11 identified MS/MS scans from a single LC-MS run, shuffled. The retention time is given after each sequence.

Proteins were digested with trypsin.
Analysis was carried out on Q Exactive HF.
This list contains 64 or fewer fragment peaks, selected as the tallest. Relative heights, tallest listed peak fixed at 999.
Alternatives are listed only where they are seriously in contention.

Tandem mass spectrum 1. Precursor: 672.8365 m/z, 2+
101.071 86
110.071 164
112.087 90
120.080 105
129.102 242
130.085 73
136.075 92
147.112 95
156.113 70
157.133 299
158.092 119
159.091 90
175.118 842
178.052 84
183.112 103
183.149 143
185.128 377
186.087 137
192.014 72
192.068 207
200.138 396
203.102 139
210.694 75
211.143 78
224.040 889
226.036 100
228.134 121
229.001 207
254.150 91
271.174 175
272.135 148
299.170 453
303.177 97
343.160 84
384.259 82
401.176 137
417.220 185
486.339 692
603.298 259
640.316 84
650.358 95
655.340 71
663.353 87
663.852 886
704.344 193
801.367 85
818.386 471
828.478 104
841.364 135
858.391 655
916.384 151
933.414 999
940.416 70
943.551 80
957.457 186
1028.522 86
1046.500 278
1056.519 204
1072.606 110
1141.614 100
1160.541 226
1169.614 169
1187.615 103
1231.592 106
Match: LANIDNTWNQR
How sure: confident, 99%
Lower-ranked matches: none close
Ion assignments: 101.071 = immonium Q | 112.087 = immonium R-17 | 157.133 = a(2) | 158.092 = y(1)-17 | 159.091 = immonium W | 175.118 = y(1) | 185.128 = b(2) | 271.174 = a(3) | 299.170 = b(3) | 303.177 = y(2) | 343.160 = int(NID) | 417.220 = y(3) | 603.298 = y(4) | 704.344 = y(5) | 801.367 = y(6)-17 | 818.386 = y(6) | 916.384 = y(7)-17 | 933.414 = y(7) | 1046.500 = y(8) | 1160.541 = y(9)
Looks chimeric with: RDEQTLDVVLR (2+), giving 272.135 = b(2) | 401.176 = b(3) | 486.339 = y(4) | 858.391 = b(7) | 943.551 = y(8) | 957.457 = b(8) | 1169.614 = b(10) | 1187.615 = y(10)
Elution time: 32.9 minutes

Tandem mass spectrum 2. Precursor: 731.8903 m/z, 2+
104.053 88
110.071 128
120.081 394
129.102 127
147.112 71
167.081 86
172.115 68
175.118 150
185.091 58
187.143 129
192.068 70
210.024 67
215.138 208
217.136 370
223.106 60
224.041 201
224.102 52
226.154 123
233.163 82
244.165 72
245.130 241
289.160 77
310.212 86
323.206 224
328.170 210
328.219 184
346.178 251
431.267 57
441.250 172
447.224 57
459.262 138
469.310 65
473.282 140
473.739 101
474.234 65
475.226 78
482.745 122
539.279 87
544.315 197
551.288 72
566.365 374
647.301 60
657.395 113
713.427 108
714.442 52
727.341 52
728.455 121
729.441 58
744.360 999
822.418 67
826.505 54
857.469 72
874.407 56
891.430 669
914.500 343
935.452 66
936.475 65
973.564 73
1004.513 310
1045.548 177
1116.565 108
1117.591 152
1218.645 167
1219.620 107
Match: MITLLFPATGENR
How sure: confident, 99%
Lower-ranked matches: none close
Ion assignments: 104.053 = immonium M | 120.081 = immonium F | 175.118 = y(1) | 187.143 = int(IT-28) | 215.138 = int(IT) | 217.136 = a(2) | 245.130 = b(2) | 289.160 = y(2) | 310.212 = int(ITL-18) | 328.170 = b(3)-18 | 328.219 = int(ITL) | 346.178 = b(3) | 431.267 = a(4) | 441.250 = b(4)-18 | 459.262 = b(4) | 475.226 = y(4) | 647.301 = y(6) | 727.341 = y(7)-17 | 744.360 = y(7) | 874.407 = y(8)-17 | 891.430 = y(8) | 1004.513 = y(9) | 1117.591 = y(10) | 1218.645 = y(11)
Elution time: 50.8 minutes

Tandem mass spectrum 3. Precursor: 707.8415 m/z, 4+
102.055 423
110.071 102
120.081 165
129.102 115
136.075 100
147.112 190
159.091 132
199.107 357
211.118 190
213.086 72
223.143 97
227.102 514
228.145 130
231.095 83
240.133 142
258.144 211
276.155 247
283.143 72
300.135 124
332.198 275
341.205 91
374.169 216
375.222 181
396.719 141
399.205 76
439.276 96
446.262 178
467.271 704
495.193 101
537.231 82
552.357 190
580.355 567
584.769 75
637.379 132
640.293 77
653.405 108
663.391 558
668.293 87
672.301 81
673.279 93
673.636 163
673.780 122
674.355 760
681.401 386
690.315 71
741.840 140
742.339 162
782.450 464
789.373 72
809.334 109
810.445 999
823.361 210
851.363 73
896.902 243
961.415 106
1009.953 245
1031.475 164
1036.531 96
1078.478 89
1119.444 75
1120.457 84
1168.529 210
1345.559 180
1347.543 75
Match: ARPAALTEPEFYWQHNQDPMAVEK
How sure: confident, 99%
Lower-ranked matches: none close
Ion assignments: 102.055 = immonium E | 110.071 = immonium H | 120.081 = immonium F | 129.102 = y(1)-18 | 136.075 = immonium Y | 147.112 = y(1) | 159.091 = immonium W | 199.107 = int(EP-28) | 211.118 = b(2)-17 | 213.086 = int(DP) | 227.102 = int(EP) | 228.145 = b(2) | 231.095 = int(TE) | 240.133 = int(PAA) | 258.144 = y(2)-18 | 276.155 = y(2) | 300.135 = int(PMA) | 332.198 = b(7)-18^2+ | 341.205 = b(7)^2+ | 374.169 = int(PEF) | 375.222 = y(3) | 396.719 = b(8)-18^2+ | 399.205 = int(PMAV) | 439.276 = a(5) | 446.262 = y(4) | 467.271 = b(5) | 495.193 = int(HNQD) | 537.231 = int(PEFY) | 552.357 = a(6) | 580.355 = b(6) | 584.769 = y(10)^2+ | 640.293 = y(11)-17^2+ | 653.405 = a(7) | 663.391 = b(7)-18 | 673.636 = y(16)^3+ | 674.355 = y(6) | 681.401 = b(7) | 741.840 = y(12)^2+ | 742.339 = y(12)^2+ isotope | 782.450 = a(8) | 789.373 = y(7) | 810.445 = b(8) | 823.361 = y(13)^2+ | 851.363 = int(PEFYWQ) | 896.902 = y(14)^2+ | 961.415 = y(15)^2+ | 1009.953 = y(16)^2+ | 1031.475 = y(9) | 1036.531 = b(10) | 1168.529 = y(10)
Elution time: 40.2 minutes

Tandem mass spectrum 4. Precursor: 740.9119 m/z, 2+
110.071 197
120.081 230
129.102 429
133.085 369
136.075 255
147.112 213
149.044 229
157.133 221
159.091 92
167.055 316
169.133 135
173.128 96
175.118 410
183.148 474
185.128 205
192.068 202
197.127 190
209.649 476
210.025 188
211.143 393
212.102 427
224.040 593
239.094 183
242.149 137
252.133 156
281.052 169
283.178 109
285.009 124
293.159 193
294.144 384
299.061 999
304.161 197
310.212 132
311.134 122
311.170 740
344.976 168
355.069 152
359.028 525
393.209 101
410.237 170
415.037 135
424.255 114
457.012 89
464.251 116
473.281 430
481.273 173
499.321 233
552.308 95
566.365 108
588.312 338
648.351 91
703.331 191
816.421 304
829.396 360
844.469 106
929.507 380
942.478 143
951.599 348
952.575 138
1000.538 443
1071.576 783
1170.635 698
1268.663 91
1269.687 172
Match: NPVVAALLDDGLQR
How sure: confident, 99%
Lower-ranked matches: none close
Ion assignments: 175.118 = y(1) | 212.102 = b(2) | 242.149 = int(VAA) | 283.178 = a(3) | 293.159 = b(3)-18 | 294.144 = b(3)-17 | 311.170 = b(3) | 393.209 = b(4)-17 | 410.237 = b(4) | 464.251 = b(5)-17 | 473.281 = y(4) | 481.273 = b(5) | 552.308 = b(6) | 588.312 = y(5) | 703.331 = y(6) | 816.421 = y(7) | 929.507 = y(8) | 1000.538 = y(9) | 1071.576 = y(10) | 1170.635 = y(11)
Elution time: 50.8 minutes

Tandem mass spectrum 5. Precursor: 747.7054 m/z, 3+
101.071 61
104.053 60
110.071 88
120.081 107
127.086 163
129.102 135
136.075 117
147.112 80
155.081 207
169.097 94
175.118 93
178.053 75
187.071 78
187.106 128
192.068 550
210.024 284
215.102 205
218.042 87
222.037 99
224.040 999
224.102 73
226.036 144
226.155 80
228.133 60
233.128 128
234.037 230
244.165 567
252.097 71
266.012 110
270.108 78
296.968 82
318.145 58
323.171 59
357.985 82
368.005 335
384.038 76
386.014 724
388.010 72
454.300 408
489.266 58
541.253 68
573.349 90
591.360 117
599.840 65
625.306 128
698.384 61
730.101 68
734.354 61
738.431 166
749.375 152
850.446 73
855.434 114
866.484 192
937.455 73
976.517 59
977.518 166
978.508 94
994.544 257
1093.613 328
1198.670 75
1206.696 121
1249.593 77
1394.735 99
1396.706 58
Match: VDGPYGEEGMIVQQFHPLPK
How sure: confident, 99%
Lower-ranked matches: none close
Ion assignments: 101.071 = immonium Q | 104.053 = immonium M | 110.071 = immonium H | 120.081 = immonium F | 129.102 = y(1)-18 | 136.075 = immonium Y | 147.112 = y(1) | 187.106 = a(2) | 215.102 = b(2) | 226.155 = y(2)-18 | 244.165 = y(2) | 270.108 = int(DGP) | 318.145 = int(GPY) | 454.300 = y(4) | 489.266 = y(8)-17^2+ | 541.253 = int(QQFH) | 591.360 = y(5) | 738.431 = y(6) | 855.434 = y(15)^2+ | 866.484 = y(7) | 977.518 = y(8)-17 | 994.544 = y(8) | 1093.613 = y(9) | 1206.696 = y(10)
Elution time: 44.8 minutes

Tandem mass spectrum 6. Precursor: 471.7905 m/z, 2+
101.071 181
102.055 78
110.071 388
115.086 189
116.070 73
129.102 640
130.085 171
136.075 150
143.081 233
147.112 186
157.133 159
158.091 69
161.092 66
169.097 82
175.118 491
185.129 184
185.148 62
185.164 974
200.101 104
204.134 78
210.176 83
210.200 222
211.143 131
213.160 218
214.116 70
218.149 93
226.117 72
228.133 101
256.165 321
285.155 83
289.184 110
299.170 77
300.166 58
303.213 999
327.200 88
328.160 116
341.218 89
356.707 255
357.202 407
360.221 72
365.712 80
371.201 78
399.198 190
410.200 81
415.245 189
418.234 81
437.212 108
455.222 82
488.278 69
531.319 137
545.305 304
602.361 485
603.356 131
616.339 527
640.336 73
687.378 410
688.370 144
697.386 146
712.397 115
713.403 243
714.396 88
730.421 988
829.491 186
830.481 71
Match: IVQALDKR
How sure: confident, 99%
Lower-ranked matches: none close
Ion assignments: 101.071 = immonium Q | 157.133 = int(AL-28) | 158.091 = y(1)-17 | 175.118 = y(1) | 185.129 = int(AL) | 185.164 = a(2) | 200.101 = int(QA) | 213.160 = b(2) | 228.133 = int(VQ) | 299.170 = int(VQA) | 303.213 = y(2) | 341.218 = b(3) | 356.707 = y(6)-18^2+ | 357.202 = y(6)-17^2+ | 365.712 = y(6)^2+ | 415.245 = y(7)^2+ | 418.234 = y(3) | 531.319 = y(4) | 602.361 = y(5) | 712.397 = y(6)-18 | 713.403 = y(6)-17 | 730.421 = y(6) | 829.491 = y(7)
Looks chimeric with: AALAAGGAAAAK (2+), giving 143.081 = b(2) | 147.112 = y(1) | 218.149 = y(2) | 256.165 = b(3) | 289.184 = y(3) | 327.200 = b(4) | 360.221 = y(4) | 488.278 = y(6) | 545.305 = y(7) | 616.339 = y(8) | 687.378 = y(9)
Elution time: 18.7 minutes

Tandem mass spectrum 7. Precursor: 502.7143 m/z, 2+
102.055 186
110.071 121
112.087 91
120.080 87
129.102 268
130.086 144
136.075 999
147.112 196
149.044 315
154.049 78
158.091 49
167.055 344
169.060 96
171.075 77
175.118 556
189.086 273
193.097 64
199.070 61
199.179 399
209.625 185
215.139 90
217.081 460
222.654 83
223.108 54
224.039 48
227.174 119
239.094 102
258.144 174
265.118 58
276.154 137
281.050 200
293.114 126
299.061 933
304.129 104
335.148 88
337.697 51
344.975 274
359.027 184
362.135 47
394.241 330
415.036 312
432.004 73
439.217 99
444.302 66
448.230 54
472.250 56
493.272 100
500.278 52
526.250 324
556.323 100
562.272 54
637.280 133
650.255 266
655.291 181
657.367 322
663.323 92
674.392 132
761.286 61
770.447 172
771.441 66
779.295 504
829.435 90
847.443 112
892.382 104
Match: EGYESYEK
How sure: confident, 99%
Lower-ranked matches: none close
Ion assignments: 102.055 = a(1) | 129.102 = y(1)-18 | 130.086 = y(1)-17 | 136.075 = immonium Y | 147.112 = y(1) | 169.060 = b(2)-18 | 258.144 = y(2)-18 | 276.154 = y(2) | 439.217 = y(3) | 526.250 = y(4) | 637.280 = y(5)-18 | 655.291 = y(5)
Elution time: 21.6 minutes

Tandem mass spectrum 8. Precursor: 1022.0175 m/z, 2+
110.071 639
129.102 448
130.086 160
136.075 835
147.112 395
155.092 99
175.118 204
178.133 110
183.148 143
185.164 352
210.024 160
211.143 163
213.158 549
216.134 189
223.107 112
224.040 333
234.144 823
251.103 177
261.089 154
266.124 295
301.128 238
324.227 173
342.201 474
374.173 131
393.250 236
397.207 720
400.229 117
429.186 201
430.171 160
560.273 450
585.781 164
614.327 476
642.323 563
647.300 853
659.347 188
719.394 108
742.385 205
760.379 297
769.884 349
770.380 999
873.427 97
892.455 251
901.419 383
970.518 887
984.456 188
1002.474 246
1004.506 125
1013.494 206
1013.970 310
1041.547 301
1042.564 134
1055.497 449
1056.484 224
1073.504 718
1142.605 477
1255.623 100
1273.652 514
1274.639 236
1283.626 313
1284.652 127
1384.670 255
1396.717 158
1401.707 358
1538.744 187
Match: LVEYHQMTAPLISYYSK
How sure: confident, 99%
Lower-ranked matches: none close
Ion assignments: 110.071 = immonium H | 129.102 = y(1)-18 | 130.086 = y(1)-17 | 136.075 = immonium Y | 147.112 = y(1) | 183.148 = int(PL-28) | 185.164 = a(2) | 211.143 = int(PL) | 213.158 = b(2) | 216.134 = y(2)-18 | 223.107 = int(SY-28) | 234.144 = y(2) | 251.103 = int(SY) | 266.124 = int(HQ) | 301.128 = int(YH) | 324.227 = int(PLI) | 342.201 = b(3) | 397.207 = y(3) | 429.186 = int(YHQ) | 430.171 = int(EYH) | 560.273 = y(4) | 585.781 = b(10)^2+ | 614.327 = a(5) | 642.323 = b(5) | 647.300 = y(5) | 742.385 = b(13)^2+ | 760.379 = y(6) | 769.884 = y(13)^2+ | 770.380 = b(6) | 873.427 = a(7) | 901.419 = b(7) | 970.518 = y(8) | 984.456 = b(8)-18 | 1002.474 = b(8) | 1013.494 = prec-17^2+ | 1041.547 = y(9) | 1055.497 = b(9)-18 | 1056.484 = b(9)-17 | 1073.504 = b(9) | 1142.605 = y(10) | 1255.623 = y(11)-18 | 1273.652 = y(11) | 1283.626 = b(11) | 1384.670 = y(12)-17 | 1396.717 = b(12) | 1401.707 = y(12) | 1538.744 = y(13)
Elution time: 42.7 minutes

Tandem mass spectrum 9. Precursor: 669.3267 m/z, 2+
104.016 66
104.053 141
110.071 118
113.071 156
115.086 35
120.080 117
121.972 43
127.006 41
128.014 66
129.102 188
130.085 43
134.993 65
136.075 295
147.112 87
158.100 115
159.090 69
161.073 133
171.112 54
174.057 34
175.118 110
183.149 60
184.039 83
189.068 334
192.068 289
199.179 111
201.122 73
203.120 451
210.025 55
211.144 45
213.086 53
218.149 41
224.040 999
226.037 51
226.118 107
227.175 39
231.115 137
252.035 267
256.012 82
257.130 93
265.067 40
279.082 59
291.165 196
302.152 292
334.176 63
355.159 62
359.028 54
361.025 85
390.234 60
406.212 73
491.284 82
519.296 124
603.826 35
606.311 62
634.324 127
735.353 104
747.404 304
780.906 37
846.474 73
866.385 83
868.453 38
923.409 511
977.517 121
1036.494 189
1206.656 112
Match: GMILGMEDTVSGK
How sure: confident, 99%
Lower-ranked matches: none close
Ion assignments: 104.053 = immonium M | 129.102 = y(1)-18 | 130.085 = y(1)-17 | 147.112 = y(1) | 161.073 = a(2) | 189.068 = b(2) | 291.165 = y(3) | 302.152 = b(3) | 390.234 = y(4) | 491.284 = y(5) | 606.311 = y(6) | 735.353 = y(7) | 866.385 = y(8) | 923.409 = y(9) | 1036.494 = y(10)
Elution time: 41.0 minutes

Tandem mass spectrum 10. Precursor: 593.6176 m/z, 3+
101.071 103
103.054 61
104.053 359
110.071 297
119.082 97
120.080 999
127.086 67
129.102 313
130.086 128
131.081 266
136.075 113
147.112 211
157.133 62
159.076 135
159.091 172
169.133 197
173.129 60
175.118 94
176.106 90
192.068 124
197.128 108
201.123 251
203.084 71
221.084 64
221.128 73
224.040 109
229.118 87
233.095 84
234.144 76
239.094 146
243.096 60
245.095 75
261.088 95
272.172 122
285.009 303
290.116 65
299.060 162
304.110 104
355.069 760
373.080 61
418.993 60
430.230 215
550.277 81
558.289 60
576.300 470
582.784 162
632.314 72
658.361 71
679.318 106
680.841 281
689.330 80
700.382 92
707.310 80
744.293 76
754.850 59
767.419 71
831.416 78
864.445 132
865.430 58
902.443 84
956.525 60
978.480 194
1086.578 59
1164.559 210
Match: SAMEPVWNGKEFMPR
How sure: confident, 99%
Lower-ranked matches: none close
Ion assignments: 104.053 = immonium M | 120.080 = immonium F | 131.081 = a(2) | 159.076 = b(2) | 159.091 = immonium W | 175.118 = y(1) | 272.172 = y(2) | 290.116 = b(3) | 550.277 = y(4) | 582.784 = y(9)^2+ | 632.314 = y(10)^2+ | 679.318 = y(5) | 680.841 = y(11)^2+ | 864.445 = y(7) | 978.480 = y(8) | 1164.559 = y(9)
Elution time: 40.5 minutes

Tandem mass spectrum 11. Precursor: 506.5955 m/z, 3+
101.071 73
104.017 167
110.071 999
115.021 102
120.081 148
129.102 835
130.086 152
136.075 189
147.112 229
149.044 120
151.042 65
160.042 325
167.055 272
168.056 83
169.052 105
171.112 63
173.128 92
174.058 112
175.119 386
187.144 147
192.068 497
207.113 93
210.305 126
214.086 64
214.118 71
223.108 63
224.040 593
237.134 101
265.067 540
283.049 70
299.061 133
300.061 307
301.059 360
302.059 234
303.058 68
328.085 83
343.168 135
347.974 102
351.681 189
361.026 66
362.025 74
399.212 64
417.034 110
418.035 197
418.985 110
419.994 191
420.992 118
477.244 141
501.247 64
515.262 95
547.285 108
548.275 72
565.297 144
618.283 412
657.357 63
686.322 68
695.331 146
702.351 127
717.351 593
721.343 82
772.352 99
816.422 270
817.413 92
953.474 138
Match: KSYSVHVVGEQER
How sure: confident, 99%
Lower-ranked matches: none close
Ion assignments: 101.071 = immonium Q | 110.071 = immonium H | 136.075 = immonium Y | 175.119 = y(1) | 343.168 = b(6)-17^2+ | 351.681 = b(6)^2+ | 477.244 = y(8)^2+ | 547.285 = b(5)-18 | 548.275 = b(5)-17 | 565.297 = b(5) | 618.283 = y(5) | 695.331 = y(12)^2+ | 702.351 = b(6) | 717.351 = y(6) | 816.422 = y(7) | 953.474 = y(8)
Elution time: 19.7 minutes